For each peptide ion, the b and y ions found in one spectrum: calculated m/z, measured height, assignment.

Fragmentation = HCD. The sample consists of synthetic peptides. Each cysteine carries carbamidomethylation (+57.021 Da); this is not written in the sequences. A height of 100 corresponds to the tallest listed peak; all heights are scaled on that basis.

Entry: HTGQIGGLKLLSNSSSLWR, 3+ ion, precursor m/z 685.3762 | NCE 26
peak 908.507 / 100.0 "y17²⁺"
peak 936.453 / 100.0 "y8"
peak 503.296 / 80.0 "b10²⁺"
peak 959.031 / 80.0 "y18²⁺"
peak 239.114 / 60.0 "b2"
peak 764.405 / 60.0 "b8"
peak 1049.537 / 60.0 "y9"
peak 559.838 / 40.0 "b11²⁺"
peak 849.421 / 40.0 "y7"
peak 1162.621 / 40.0 "y10"
peak 648.346 / 20.0 "y5"
peak 735.378 / 20.0 "y6"
peak 759.425 / 20.0 "y14²⁺"

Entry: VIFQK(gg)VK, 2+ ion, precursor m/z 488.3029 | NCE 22
peak 763.446 / 100.0 "y5"
peak 213.160 / 32.0 "b2"
peak 382.227 / 22.0 "y5²⁺"
peak 616.378 / 12.0 "y4"
peak 876.530 / 8.0 "y6"
peak 438.769 / 7.0 "y6²⁺"
peak 147.113 / 5.0 "y1"
peak 246.181 / 4.0 "y2"
peak 360.228 / 3.0 "b3"
peak 829.493 / 3.0 "b6"
peak 730.425 / 1.0 "b5"

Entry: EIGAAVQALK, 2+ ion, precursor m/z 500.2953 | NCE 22
peak 757.457 / 100.0 "y8"
peak 629.398 / 78.0 "y6"
peak 558.361 / 49.0 "y5"
peak 459.293 / 28.0 "y4"
peak 243.134 / 26.0 "b2"
peak 379.232 / 20.0 "y8²⁺"
peak 147.113 / 12.0 "y1"
peak 331.234 / 10.0 "y3"
peak 700.435 / 8.0 "y7"
peak 260.197 / 6.0 "y2"
peak 315.203 / 5.0 "y6²⁺"
peak 435.774 / 4.0 "y9²⁺"
peak 300.155 / 3.0 "b3"
peak 350.721 / 3.0 "y7²⁺"
peak 371.193 / 3.0 "b4"

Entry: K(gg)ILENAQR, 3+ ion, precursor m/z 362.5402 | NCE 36
peak 175.119 / 100.0 "y1"
peak 488.258 / 90.0 "y4"
peak 617.300 / 61.0 "y5"
peak 374.215 / 52.0 "y3"
peak 303.178 / 45.0 "y2"
peak 356.229 / 24.0 "b2"
peak 469.313 / 16.0 "b3"
peak 730.384 / 15.0 "y6"

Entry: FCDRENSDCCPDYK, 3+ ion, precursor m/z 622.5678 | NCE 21
peak 779.798 / 100.0 "y12²⁺"
peak 859.814 / 53.0 "y13²⁺"
peak 512.693 / 52.0 "b8²⁺"
peak 310.176 / 48.0 "y2"
peak 778.764 / 45.0 "b12²⁺"
peak 522.256 / 34.0 "y4"
peak 842.317 / 34.0 "y6"
peak 682.286 / 26.0 "y5"
peak 308.106 / 25.0 "b2"
peak 957.344 / 18.0 "y7"
peak 672.724 / 16.0 "b10²⁺"
peak 455.180 / 13.0 "b7²⁺"
peak 411.664 / 12.0 "b6²⁺"
peak 421.662 / 11.0 "y6²⁺"
peak 592.708 / 11.0 "b9²⁺"
peak 147.113 / 9.0 "y1"
peak 522.692 / 9.0 "y8²⁺"
peak 1024.379 / 9.0 "b8"
peak 722.285 / 7.0 "y11²⁺"
peak 822.320 / 7.0 "b6"
peak 1044.376 / 7.0 "y8"
peak 341.647 / 5.0 "y5²⁺"
peak 479.176 / 5.0 "y7²⁺"
peak 1184.410 / 5.0 "b9"
peak 354.642 / 4.0 "b5²⁺"
peak 423.133 / 4.0 "b3"
peak 909.352 / 4.0 "b7"

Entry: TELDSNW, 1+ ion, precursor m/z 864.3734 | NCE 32
peak 231.098 / 100.0 "b2"
peak 459.209 / 17.0 "b4"
peak 319.140 / 16.0 "y2"
peak 344.182 / 15.0 "b3"
peak 205.097 / 10.0 "y1"
peak 546.241 / 5.0 "b5"
peak 406.172 / 4.0 "y3"

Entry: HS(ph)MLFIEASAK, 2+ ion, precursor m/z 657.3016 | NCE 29
peak 765.414 / 100.0 "y7"
peak 305.065 / 89.0 "b2"
peak 1009.539 / 89.0 "y9"
peak 376.219 / 86.0 "y4"
peak 1176.537 / 81.0 "y10"
peak 147.113 / 76.0 "y1"
peak 305.182 / 62.0 "y3"
peak 218.150 / 61.0 "y2"
peak 549.189 / 60.0 "b4"
peak 696.258 / 60.0 "b5"
peak 878.498 / 60.0 "y8"
peak 618.346 / 59.0 "y6"
peak 809.342 / 57.0 "b6"
peak 505.262 / 55.0 "y5"
peak 938.384 / 49.0 "b7"
peak 469.696 / 24.0 "b7²⁺"
peak 436.105 / 16.0 "b3"
peak 1167.490 / 10.0 "b10"
peak 548.730 / 8.0 "b9²⁺"
peak 405.174 / 6.0 "b6²⁺"
peak 1096.453 / 5.0 "b9"

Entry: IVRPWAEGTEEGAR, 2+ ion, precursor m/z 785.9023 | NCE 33
peak 1202.544 / 100.0 "y11"
peak 369.261 / 68.0 "b3"
peak 303.178 / 41.0 "y3"
peak 175.119 / 37.0 "y1"
peak 719.332 / 28.0 "y7"
peak 432.220 / 27.0 "y4"
peak 1268.627 / 24.0 "b11"
peak 1139.584 / 23.0 "b10"
peak 852.473 / 22.0 "b7"
peak 601.775 / 21.0 "y11²⁺"
peak 919.412 / 16.0 "y9"
peak 848.374 / 13.0 "y8"
peak 213.160 / 12.0 "b2"
peak 679.826 / 12.0 "y12²⁺"
peak 1396.686 / 11.0 "b13"
peak 1325.648 / 8.0 "b12"
peak 1105.491 / 7.0 "y10"
peak 1010.542 / 6.0 "b9"
peak 662.310 / 5.0 "y6"
peak 652.393 / 4.0 "b5"
peak 723.430 / 4.0 "b6"
peak 663.328 / 3.0 "b12²⁺"
peak 246.156 / 2.0 "y2"
peak 729.360 / 2.0 "y13²⁺"

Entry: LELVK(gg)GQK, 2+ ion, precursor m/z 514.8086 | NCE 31
peak 786.483 / 100.0 "y6"
peak 243.134 / 73.0 "b2"
peak 574.331 / 52.0 "y4"
peak 673.399 / 42.0 "y5"
peak 915.526 / 33.0 "y7"
peak 332.193 / 22.0 "y3"
peak 356.218 / 20.0 "b3"
peak 393.745 / 12.0 "y6²⁺"
peak 147.113 / 10.0 "y1"
peak 455.286 / 6.0 "b4"
peak 458.267 / 4.0 "y7²⁺"
peak 697.424 / 3.0 "b5"

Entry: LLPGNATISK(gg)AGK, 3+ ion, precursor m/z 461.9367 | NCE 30
peak 579.317 / 100.0 "y11²⁺"
peak 604.341 / 46.0 "y5"
peak 227.175 / 29.0 "b2"
peak 818.473 / 25.0 "y7"
peak 717.425 / 21.0 "y6"
peak 147.113 / 14.0 "y1"
peak 275.171 / 14.0 "y3"
peak 517.309 / 13.0 "y4"
peak 1060.575 / 13.0 "y10"
peak 1003.553 / 11.0 "y9"
peak 204.134 / 9.0 "y2"
peak 889.510 / 8.0 "y8"
peak 302.674 / 4.0 "y5²⁺"
peak 635.859 / 3.0 "y12²⁺"
peak 502.280 / 2.0 "y9²⁺"

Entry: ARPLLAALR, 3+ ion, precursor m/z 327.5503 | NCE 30
peak 430.277 / 100.0 "y4"
peak 438.282 / 98.0 "b4"
peak 359.240 / 56.0 "y3"
peak 175.119 / 40.0 "y1"
peak 551.366 / 27.0 "b5"
peak 288.203 / 21.0 "y2"
peak 228.146 / 17.0 "b2"
peak 543.361 / 7.0 "y5"
peak 325.198 / 6.0 "b3"
peak 622.404 / 4.0 "b6"

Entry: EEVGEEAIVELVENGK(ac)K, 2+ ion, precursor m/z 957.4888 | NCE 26
peak 1057.589 / 100.0 "y9"
peak 958.520 / 53.0 "y8"
peak 1170.673 / 50.0 "y10"
peak 1241.710 / 37.0 "y11"
peak 617.325 / 30.0 "y5"
peak 259.092 / 27.0 "b2"
peak 716.394 / 26.0 "y6"
peak 1370.753 / 23.0 "y12"
peak 829.478 / 22.0 "y7"
peak 1556.817 / 22.0 "y14"
peak 857.389 / 21.0 "b8"
peak 744.305 / 19.0 "b7"
peak 488.283 / 18.0 "y4"
peak 415.182 / 11.0 "b4"
peak 544.225 / 11.0 "b5"
peak 358.161 / 10.0 "b3"
peak 828.446 / 10.0 "y15²⁺"
peak 956.457 / 9.0 "b9"
peak 374.240 / 8.0 "y3"
peak 147.113 / 5.0 "y1"
peak 673.268 / 5.0 "b6"
peak 1085.500 / 4.0 "b10"
peak 1198.584 / 4.0 "b11"
peak 1297.652 / 4.0 "b12"
peak 1499.795 / 4.0 "y13"
peak 1655.885 / 3.0 "y15"

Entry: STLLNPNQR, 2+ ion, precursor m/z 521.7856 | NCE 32
peak 628.316 / 100.0 "y5"
peak 514.273 / 95.0 "y4"
peak 741.400 / 64.0 "y6"
peak 854.484 / 27.0 "y7"
peak 302.171 / 22.0 "b3"
peak 189.087 / 17.0 "b2"
peak 175.119 / 5.0 "y1"
peak 415.255 / 4.0 "b4"
peak 257.640 / 3.0 "y4²⁺"
peak 303.178 / 3.0 "y2"
peak 314.662 / 2.0 "y5²⁺"
peak 417.220 / 2.0 "y3"
peak 371.204 / 1.0 "y6²⁺"